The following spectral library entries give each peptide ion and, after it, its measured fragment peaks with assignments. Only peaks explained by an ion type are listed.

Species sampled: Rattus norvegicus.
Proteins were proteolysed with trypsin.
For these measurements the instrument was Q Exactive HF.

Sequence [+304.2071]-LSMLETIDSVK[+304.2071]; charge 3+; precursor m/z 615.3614
187.144 [16] internal-TI-CO;
203.066 [3] internal-DS;
213.087 [10] internal-ET-H2O;
215.139 [7] internal-TI;
229.118 [4] internal-ID;
231.098 [2] internal-ET;
243.134 [6] internal-LE;
305.214 [7] whole tag;
330.166 [6] internal-TID;
390.304 [3] a1;
418.299 [14] b1;
451.320 [100] y1;
487.320 [6] b2-H2O;
505.331 [25] b2;
550.388 [27] y2;
608.376 [8] a3;
618.360 [12] b3-H2O;
636.371 [97] b3;
637.420 [36] y3;
721.460 [7] a4;
734.437 [11] y4-H2O;
749.455 [81] b4;
752.447 [64] y4;
850.502 [5] a5;
865.532 [6] y5;
878.497 [72] b5;
951.551 [4] a6;
961.535 [53] b6-H2O;
966.578 [3] y6;
979.545 [43] b6;
1207.656 [2] b8;
1276.679 [5] b9-H2O
Probability correct: 0.99

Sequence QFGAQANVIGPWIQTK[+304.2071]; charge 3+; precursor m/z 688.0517
120.081 [4] immonium F;
155.081 [23] internal-GP;
159.092 [26] immonium W;
186.087 [5] internal-AN;
200.103 [5] internal-AQ;
242.150 [4] internal-IQ;
248.139 [7] a2;
256.144 [33] internal-PW-CO;
257.123 [8] internal-GAQ;
259.108 [6] b2-NH3;
284.139 [31] internal-PW;
305.214 [7] whole tag;
314.145 [6] internal-QAN;
316.129 [7] b3-NH3;
341.161 [32] internal-GPW;
387.166 [12] b4-NH3;
397.223 [5] internal-PWI;
404.193 [11] b4;
413.214 [4] internal-QANV;
451.320 [62] y1;
454.244 [8] internal-IGPW;
515.224 [13] b5-NH3;
532.252 [6] b5;
534.357 [5] y2-H2O;
552.368 [100] y2;
586.261 [15] b6-NH3;
603.288 [6] b6;
662.416 [32] y3-H2O;
663.399 [36] y3-NH3;
680.426 [79] y3;
699.321 [8] b7-H2O;
700.304 [14] b7-NH3;
717.332 [24] b7;
775.499 [6] y4-H2O;
788.404 [4] a8;
793.510 [32] y4;
798.389 [13] b8-H2O;
799.373 [38] b8-NH3;
816.399 [23] b8;
911.466 [13] b9-H2O;
929.483 [12] b9;
968.488 [18] b10-H2O;
979.591 [6] y5;
986.505 [19] b10;
1058.627 [5] y6-H2O;
1076.644 [9] y6;
1115.648 [5] y7-H2O;
1133.664 [7] y7
Probability correct: 0.99